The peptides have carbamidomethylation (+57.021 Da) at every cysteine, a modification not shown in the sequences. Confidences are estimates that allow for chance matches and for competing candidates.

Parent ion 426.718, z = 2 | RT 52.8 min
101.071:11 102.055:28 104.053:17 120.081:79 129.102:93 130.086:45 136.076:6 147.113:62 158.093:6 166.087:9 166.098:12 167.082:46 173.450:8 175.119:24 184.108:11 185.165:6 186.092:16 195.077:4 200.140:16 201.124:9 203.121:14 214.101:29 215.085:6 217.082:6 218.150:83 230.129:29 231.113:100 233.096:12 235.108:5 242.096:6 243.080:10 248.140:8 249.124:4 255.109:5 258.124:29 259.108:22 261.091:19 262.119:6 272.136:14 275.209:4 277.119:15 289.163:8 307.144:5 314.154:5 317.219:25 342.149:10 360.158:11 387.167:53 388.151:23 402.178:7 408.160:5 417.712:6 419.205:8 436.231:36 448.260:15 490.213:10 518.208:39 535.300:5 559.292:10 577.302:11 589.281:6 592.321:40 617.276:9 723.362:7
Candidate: QFEMVAK, 99%
Mods: none | Formula: C38H61N9O11S | Intensity explained: 60% | Taxon: Fusobacterium nucleatum | Neutral mass: 851.421 Da | Order not shown by the fragments: Q1-F2
Fragment assignments:
a1: 101.07
immonium E: 102.06
immonium M: 104.05
immonium F: 120.08
y1-H2O: 129.10
y1-NH3: 130.09
y1: 147.11
y2-H2O: 200.14
y2-NH3: 201.12
y2: 218.15
internal EM-CO: 233.10
internal EM-H2O: 243.08
a2: 248.14
internal FE-CO: 249.12
b2-H2O: 258.12
b2-NH3: 259.11
internal EM: 261.09
internal FE: 277.12
y3: 317.22
internal EMV-H2O: 342.15
internal EMV: 360.16
b3-H2O: 387.17
b3-NH3: 388.15
internal FEM: 408.16
p-H2O++: 417.71
y4: 448.26
b4-H2O: 518.21
y5-H2O: 559.29
y5: 577.30
b5-H2O: 617.28
Looks chimeric with: QMGVFNR/2 at m/z 426.21, with y1 175.12, y2 289.16, y3 436.23, y4 535.30, y5 592.32, y6 723.36

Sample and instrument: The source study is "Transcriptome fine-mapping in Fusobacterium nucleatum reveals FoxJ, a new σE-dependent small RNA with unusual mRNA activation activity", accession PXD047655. Source species: Fusobacterium nucleatum subsp. nucleatum ATCC 23726. The sample: strain: ATCC 23726; material: cells; genome: NZ_CP028109.1. Protease used: trypsin. How were the spectra acquired? On Orbitrap Fusion, using HCD.